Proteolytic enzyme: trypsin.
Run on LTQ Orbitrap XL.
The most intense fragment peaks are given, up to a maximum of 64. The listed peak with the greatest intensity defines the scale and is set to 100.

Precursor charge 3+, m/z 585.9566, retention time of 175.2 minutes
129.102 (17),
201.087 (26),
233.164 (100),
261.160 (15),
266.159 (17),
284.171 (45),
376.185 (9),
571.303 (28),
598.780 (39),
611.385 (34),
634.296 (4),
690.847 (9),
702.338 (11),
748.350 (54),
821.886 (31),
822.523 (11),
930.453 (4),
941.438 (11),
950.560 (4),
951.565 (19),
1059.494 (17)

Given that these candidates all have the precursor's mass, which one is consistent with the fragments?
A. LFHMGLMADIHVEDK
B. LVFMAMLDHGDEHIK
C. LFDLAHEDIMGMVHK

The answer is C.

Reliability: secure
Peak assignments:
284.171,y2
571.303,y5
702.338,y6
930.453,y8
1059.494,y9
598.780,y10++
634.296,y11++
690.847,y12++
748.350,y13++
821.886,y14++
261.160,b2
376.185,b3
941.438,b8
129.102,y1-H2O
266.159,y2-H2O
233.164,a2